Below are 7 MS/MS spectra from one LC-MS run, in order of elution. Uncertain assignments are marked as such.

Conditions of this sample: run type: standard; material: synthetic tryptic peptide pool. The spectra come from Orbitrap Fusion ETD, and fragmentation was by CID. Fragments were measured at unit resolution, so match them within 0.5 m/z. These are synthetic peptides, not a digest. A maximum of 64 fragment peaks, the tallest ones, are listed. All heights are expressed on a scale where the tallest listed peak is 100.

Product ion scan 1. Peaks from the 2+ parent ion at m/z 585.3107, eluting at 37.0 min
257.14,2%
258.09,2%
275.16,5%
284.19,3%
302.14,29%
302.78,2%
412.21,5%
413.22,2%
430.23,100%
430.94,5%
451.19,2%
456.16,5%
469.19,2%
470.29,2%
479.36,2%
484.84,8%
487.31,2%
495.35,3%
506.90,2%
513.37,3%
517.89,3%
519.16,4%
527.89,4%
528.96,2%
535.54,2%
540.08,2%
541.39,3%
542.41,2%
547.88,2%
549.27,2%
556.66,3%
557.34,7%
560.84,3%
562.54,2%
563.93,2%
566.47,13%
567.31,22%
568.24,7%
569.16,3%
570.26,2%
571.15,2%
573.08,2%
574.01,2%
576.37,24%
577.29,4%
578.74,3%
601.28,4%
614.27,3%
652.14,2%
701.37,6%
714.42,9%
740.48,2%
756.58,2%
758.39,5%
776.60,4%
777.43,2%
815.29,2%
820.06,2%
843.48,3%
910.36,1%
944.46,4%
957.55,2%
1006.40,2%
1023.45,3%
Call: DPNELNNLIK
Confidence in the match: probable, 90%
Alternative assignments: none
Bonds covered: 6 of 9
Order not shown by the fragments: N6-I9
Fragment matches:
257.14,2% ?
258.09,2% ?
275.16,5% ?
284.19,3% ?
302.14,29% ?
302.78,2% ?
412.21,5% ?
413.22,2% ?
430.23,100% ?
430.94,5% ?
451.19,2% ?
456.16,5% b4
469.19,2% ?
470.29,2% ?
479.36,2% y8^2+
484.84,8% ?
487.31,2% ?
495.35,3% ?
506.90,2% ?
513.37,3% ?
517.89,3% ?
519.16,4% ?
527.89,4% y9^2+
528.96,2% ?
535.54,2% ?
540.08,2% ?
541.39,3% ?
542.41,2% ?
547.88,2% ?
549.27,2% ?
556.66,3% ?
557.34,7% ?
560.84,3% ?
562.54,2% ?
563.93,2% ?
566.47,13% ?
567.31,22% ?
568.24,7% ?
569.16,3% ?
570.26,2% ?
571.15,2% ?
573.08,2% ?
574.01,2% ?
576.37,24% precursor-H2O^2+
577.29,4% ?
578.74,3% ?
601.28,4% y5
614.27,3% ?
652.14,2% ?
701.37,6% ?
714.42,9% y6
740.48,2% ?
756.58,2% ?
758.39,5% ?
776.60,4% ?
777.43,2% ?
815.29,2% ?
820.06,2% ?
843.48,3% y7
910.36,1% ?
944.46,4% ?
957.55,2% ?
1006.40,2% ?
1023.45,3% b9

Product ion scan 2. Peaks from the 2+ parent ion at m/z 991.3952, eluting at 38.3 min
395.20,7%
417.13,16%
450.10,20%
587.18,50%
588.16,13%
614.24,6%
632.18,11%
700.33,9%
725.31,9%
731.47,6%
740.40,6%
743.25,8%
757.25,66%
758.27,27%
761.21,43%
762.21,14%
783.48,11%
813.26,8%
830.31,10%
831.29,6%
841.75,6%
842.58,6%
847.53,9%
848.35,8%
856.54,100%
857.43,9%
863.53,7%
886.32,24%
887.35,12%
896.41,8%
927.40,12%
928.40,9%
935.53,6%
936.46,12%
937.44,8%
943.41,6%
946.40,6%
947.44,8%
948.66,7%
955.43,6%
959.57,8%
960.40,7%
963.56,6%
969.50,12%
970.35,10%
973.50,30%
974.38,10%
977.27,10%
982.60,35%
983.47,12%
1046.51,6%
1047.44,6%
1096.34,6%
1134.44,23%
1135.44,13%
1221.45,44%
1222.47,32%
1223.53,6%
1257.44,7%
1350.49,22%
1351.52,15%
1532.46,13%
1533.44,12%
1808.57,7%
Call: C(pyrocam)LC(cam)SQESFTEGLHC(cam)DR
Confidence in the match: favoured, 75%
Alternative assignments: none
Fragment matches:
395.20,7% ?
417.13,16% b3
450.10,20% y3
587.18,50% y4
588.16,13% y4 iso1
614.24,6% b5-H2O
632.18,11% b5
700.33,9% y5
725.31,9% ?
731.47,6% ?
740.40,6% ?
743.25,8% b6-H2O
757.25,66% y6
758.27,27% y6 iso1
761.21,43% b6
762.21,14% b6 iso1
783.48,11% y13^2+
813.26,8% ?
830.31,10% b7-H2O
831.29,6% ?
841.75,6% ?
842.58,6% ?
847.53,9% ?
848.35,8% ?
856.54,100% ?
857.43,9% ?
863.53,7% y14^2+
886.32,24% y7
887.35,12% y7 iso1
896.41,8% ?
927.40,12% ?
928.40,9% ?
935.53,6% ?
936.46,12% ?
937.44,8% ?
943.41,6% ?
946.40,6% ?
947.44,8% ?
948.66,7% ?
955.43,6% ?
959.57,8% ?
960.40,7% ?
963.56,6% ?
969.50,12% ?
970.35,10% ?
973.50,30% ?
974.38,10% ?
977.27,10% b8-H2O
982.60,35% precursor-H2O^2+
983.47,12% ?
1046.51,6% ?
1047.44,6% ?
1096.34,6% b9
1134.44,23% y9
1135.44,13% y9 iso1
1221.45,44% y10
1222.47,32% y10 iso1
1223.53,6% ?
1257.44,7% ?
1350.49,22% y11
1351.52,15% y11 iso1
1532.46,13% b13
1533.44,12% b13 iso1
1808.57,7% ?

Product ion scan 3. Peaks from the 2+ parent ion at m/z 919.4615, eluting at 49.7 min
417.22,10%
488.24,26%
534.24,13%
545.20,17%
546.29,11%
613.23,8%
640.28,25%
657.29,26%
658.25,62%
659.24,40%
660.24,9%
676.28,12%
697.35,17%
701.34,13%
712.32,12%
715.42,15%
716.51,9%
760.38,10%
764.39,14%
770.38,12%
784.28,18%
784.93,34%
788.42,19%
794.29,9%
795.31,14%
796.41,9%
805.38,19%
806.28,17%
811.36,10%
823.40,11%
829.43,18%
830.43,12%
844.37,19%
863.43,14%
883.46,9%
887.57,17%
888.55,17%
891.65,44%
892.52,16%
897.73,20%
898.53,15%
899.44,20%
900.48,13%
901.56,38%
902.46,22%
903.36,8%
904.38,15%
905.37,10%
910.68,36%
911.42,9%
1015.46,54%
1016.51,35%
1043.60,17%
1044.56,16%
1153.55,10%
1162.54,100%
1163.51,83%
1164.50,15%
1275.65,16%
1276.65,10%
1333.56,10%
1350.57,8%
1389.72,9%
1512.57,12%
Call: EN(deam)GFNIFVSNNIALER
Confidence in the match: secure, 98%
Alternative assignments: none
Bonds covered: 8 of 15
Order not shown by the fragments: E1-F4, V8-S9, N11-I12, L14-R16
Fragment matches:
417.22,10% y3
488.24,26% y4
534.24,13% ?
545.20,17% b5-H2O
546.29,11% ?
613.23,8% ?
640.28,25% ?
657.29,26% ?
658.25,62% b6-H2O
659.24,40% ?
660.24,9% ?
676.28,12% b6
697.35,17% y6-H2O
701.34,13% ?
712.32,12% ?
715.42,15% y6
716.51,9% y6 iso1
760.38,10% ?
764.39,14% ?
770.38,12% ?
784.28,18% ?
784.93,34% ?
788.42,19% ?
794.29,9% ?
795.31,14% a7
796.41,9% ?
805.38,19% b7-H2O
806.28,17% ?
811.36,10% y7-H2O
823.40,11% b7
829.43,18% y7
830.43,12% y7 iso1
844.37,19% ?
863.43,14% ?
883.46,9% ?
887.57,17% ?
888.55,17% ?
891.65,44% ?
892.52,16% ?
897.73,20% ?
898.53,15% ?
899.44,20% y8-NH3
900.48,13% y8-NH3 iso1
901.56,38% ?
902.46,22% ?
903.36,8% ?
904.38,15% b8-H2O
905.37,10% ?
910.68,36% precursor-H2O^2+
911.42,9% ?
1015.46,54% y9
1016.51,35% y9 iso1
1043.60,17% ?
1044.56,16% ?
1153.55,10% ?
1162.54,100% y10
1163.51,83% y10 iso1
1164.50,15% ?
1275.65,16% y11
1276.65,10% y11 iso1
1333.56,10% b12-NH3
1350.57,8% b12
1389.72,9% y12
1512.57,12% ?

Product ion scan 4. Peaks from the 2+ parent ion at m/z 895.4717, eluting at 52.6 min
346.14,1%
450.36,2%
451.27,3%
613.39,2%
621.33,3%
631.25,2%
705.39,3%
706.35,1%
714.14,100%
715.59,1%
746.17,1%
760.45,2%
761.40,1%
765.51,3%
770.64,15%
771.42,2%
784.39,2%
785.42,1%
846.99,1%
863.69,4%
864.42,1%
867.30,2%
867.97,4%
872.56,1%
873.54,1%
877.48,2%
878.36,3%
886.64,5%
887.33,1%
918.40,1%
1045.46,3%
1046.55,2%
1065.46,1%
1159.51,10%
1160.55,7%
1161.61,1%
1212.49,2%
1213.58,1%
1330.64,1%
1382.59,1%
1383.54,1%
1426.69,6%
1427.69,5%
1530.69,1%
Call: YSLPGINFNYGLYIR
Confidence in the match: secure, 98%
Alternative assignments: none
Bonds covered: 7 of 14
Order not shown by the fragments: Y1-S2, P4-I6, F8-N9, G11-L12, Y13-R15
Fragment matches:
346.14,1% b3-H2O
450.36,2% ?
451.27,3% y3
613.39,2% ?
621.33,3% y5
631.25,2% ?
705.39,3% ?
706.35,1% ?
714.14,100% y12^2+
715.59,1% ?
746.17,1% ?
760.45,2% ?
761.40,1% ?
765.51,3% ?
770.64,15% y13^2+
771.42,2% ?
784.39,2% y6
785.42,1% ?
846.99,1% ?
863.69,4% ?
864.42,1% ?
867.30,2% ?
867.97,4% ?
872.56,1% ?
873.54,1% ?
877.48,2% ?
878.36,3% ?
886.64,5% precursor-H2O^2+
887.33,1% ?
918.40,1% ?
1045.46,3% y8
1046.55,2% y8 iso1
1065.46,1% ?
1159.51,10% y9
1160.55,7% y9 iso1
1161.61,1% ?
1212.49,2% ?
1213.58,1% ?
1330.64,1% ?
1382.59,1% ?
1383.54,1% ?
1426.69,6% y12
1427.69,5% y12 iso1
1530.69,1% ?

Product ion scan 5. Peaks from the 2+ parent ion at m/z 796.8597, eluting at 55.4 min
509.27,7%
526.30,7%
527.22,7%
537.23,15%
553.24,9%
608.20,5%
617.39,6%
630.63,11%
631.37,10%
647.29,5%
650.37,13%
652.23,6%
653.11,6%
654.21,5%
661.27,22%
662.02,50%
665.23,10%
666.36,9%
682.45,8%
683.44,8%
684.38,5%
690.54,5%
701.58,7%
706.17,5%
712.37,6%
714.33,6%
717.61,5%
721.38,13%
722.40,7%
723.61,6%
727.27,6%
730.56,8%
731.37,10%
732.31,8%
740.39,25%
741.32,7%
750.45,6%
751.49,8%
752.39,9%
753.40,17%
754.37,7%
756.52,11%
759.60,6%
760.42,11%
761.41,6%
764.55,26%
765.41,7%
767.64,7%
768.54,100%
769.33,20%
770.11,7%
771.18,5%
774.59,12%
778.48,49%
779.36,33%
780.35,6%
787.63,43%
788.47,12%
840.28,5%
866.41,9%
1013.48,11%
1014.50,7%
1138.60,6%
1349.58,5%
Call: DGEDYFLSLFGDSK
Confidence in the match: favoured, 80%
Alternative assignments: none
Fragment matches:
509.27,7% ?
526.30,7% ?
527.22,7% ?
537.23,15% ?
553.24,9% y5
608.20,5% ?
617.39,6% ?
630.63,11% ?
631.37,10% ?
647.29,5% ?
650.37,13% ?
652.23,6% ?
653.11,6% ?
654.21,5% ?
661.27,22% ?
662.02,50% ?
665.23,10% ?
666.36,9% ?
682.45,8% ?
683.44,8% ?
684.38,5% ?
690.54,5% ?
701.58,7% ?
706.17,5% ?
712.37,6% ?
714.33,6% ?
717.61,5% ?
721.38,13% ?
722.40,7% ?
723.61,6% ?
727.27,6% b6
730.56,8% ?
731.37,10% ?
732.31,8% ?
740.39,25% ?
741.32,7% ?
750.45,6% ?
751.49,8% ?
752.39,9% ?
753.40,17% y7
754.37,7% y7 iso1
756.52,11% ?
759.60,6% ?
760.42,11% ?
761.41,6% ?
764.55,26% ?
765.41,7% ?
767.64,7% ?
768.54,100% ?
769.33,20% ?
770.11,7% ?
771.18,5% ?
774.59,12% ?
778.48,49% ?
779.36,33% ?
780.35,6% ?
787.63,43% precursor-H2O^2+
788.47,12% ?
840.28,5% b7
866.41,9% y8
1013.48,11% y9
1014.50,7% y9 iso1
1138.60,6% ?
1349.58,5% ?

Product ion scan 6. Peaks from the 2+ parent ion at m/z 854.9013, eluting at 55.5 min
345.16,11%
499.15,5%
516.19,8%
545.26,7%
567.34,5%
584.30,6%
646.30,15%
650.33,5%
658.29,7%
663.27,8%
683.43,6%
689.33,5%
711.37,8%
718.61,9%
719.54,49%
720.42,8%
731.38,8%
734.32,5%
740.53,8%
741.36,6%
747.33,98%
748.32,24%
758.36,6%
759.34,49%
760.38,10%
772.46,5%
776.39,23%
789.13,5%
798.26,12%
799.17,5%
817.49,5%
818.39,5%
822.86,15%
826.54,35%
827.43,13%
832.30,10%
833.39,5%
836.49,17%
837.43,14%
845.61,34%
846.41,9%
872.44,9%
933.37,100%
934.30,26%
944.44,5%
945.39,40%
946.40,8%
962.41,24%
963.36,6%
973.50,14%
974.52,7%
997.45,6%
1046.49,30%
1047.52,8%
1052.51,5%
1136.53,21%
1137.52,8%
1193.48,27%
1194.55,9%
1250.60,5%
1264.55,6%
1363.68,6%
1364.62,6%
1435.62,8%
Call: LC(cam)GNAFIWPSLFHM(ox)
Confidence in the match: secure, 99%
Alternative assignments: none
Bonds covered: 8 of 13
Order not shown by the fragments: G3-N4, S10-M14
Fragment matches:
345.16,11% ?
499.15,5% b5-NH3
516.19,8% b5
545.26,7% y4-H2O
567.34,5% ?
584.30,6% ?
646.30,15% b6-NH3
650.33,5% y5
658.29,7% ?
663.27,8% b6
683.43,6% ?
689.33,5% ?
711.37,8% ?
718.61,9% y12^2+
719.54,49% ?
720.42,8% ?
731.38,8% ?
734.32,5% ?
740.53,8% ?
741.36,6% ?
747.33,98% y6
748.32,24% y6 iso1
758.36,6% b7-H2O
759.34,49% b7-NH3
760.38,10% b7-NH3 iso1
772.46,5% ?
776.39,23% b7
789.13,5% ?
798.26,12% y13^2+
799.17,5% ?
817.49,5% ?
818.39,5% ?
822.86,15% ?
826.54,35% ?
827.43,13% ?
832.30,10% ?
833.39,5% ?
836.49,17% ?
837.43,14% ?
845.61,34% precursor-H2O^2+
846.41,9% ?
872.44,9% ?
933.37,100% y7
934.30,26% y7 iso1
944.44,5% b8-H2O
945.39,40% b8-NH3
946.40,8% b8-NH3 iso1
962.41,24% b8
963.36,6% b8 iso1
973.50,14% ?
974.52,7% ?
997.45,6% ?
1046.49,30% y8
1047.52,8% y8 iso1
1052.51,5% ?
1136.53,21% ?
1137.52,8% ?
1193.48,27% y9
1194.55,9% y9 iso1
1250.60,5% ?
1264.55,6% y10
1363.68,6% ?
1364.62,6% ?
1435.62,8% y12

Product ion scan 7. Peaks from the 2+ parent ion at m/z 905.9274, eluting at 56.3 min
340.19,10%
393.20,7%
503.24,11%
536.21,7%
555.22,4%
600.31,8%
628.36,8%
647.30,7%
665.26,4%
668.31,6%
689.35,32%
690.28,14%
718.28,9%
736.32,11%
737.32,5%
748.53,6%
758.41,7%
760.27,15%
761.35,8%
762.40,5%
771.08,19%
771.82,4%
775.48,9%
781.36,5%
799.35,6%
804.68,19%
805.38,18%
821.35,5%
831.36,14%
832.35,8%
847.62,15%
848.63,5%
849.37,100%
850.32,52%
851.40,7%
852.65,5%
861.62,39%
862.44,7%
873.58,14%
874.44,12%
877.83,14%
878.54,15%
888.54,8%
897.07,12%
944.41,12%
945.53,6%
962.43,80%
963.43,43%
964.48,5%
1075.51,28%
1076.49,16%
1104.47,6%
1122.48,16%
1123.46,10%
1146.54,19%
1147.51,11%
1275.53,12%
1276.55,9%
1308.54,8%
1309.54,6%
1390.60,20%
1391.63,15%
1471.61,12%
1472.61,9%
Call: YSGIDEALLC(cam)WYHIA
Confidence in the match: secure, 99%
Alternative assignments: none
Bonds covered: 10 of 14
Order not shown by the fragments: Y1-S2, G3-I4, L9-C10, H13-I14
Fragment matches:
340.19,10% y3
393.20,7% a4
503.24,11% y4
536.21,7% b5
555.22,4% ?
600.31,8% ?
628.36,8% ?
647.30,7% b6-H2O
665.26,4% b6
668.31,6% ?
689.35,32% y5
690.28,14% y5 iso1
718.28,9% b7-H2O
736.32,11% b7
737.32,5% b7 iso1
748.53,6% ?
758.41,7% ?
760.27,15% ?
761.35,8% ?
762.40,5% ?
771.08,19% ?
771.82,4% y13-H2O^2+
775.48,9% ?
781.36,5% y13^2+
799.35,6% ?
804.68,19% ?
805.38,18% ?
821.35,5% a8
831.36,14% b8-H2O or y6-H2O
832.35,8% ?
847.62,15% ?
848.63,5% ?
849.37,100% y6 or b8
850.32,52% ?
851.40,7% ?
852.65,5% ?
861.62,39% b14^2+
862.44,7% ?
873.58,14% ?
874.44,12% ?
877.83,14% ?
878.54,15% ?
888.54,8% ?
897.07,12% precursor-H2O^2+
944.41,12% b9-H2O
945.53,6% b9-H2O iso1
962.43,80% y7
963.43,43% y7 iso1
964.48,5% ?
1075.51,28% y8
1076.49,16% y8 iso1
1104.47,6% b10-H2O
1122.48,16% b10
1123.46,10% b10 iso1
1146.54,19% y9
1147.51,11% y9 iso1
1275.53,12% y10
1276.55,9% y10 iso1
1308.54,8% b11
1309.54,6% b11 iso1
1390.60,20% y11
1391.63,15% y11 iso1
1471.61,12% b12
1472.61,9% b12 iso1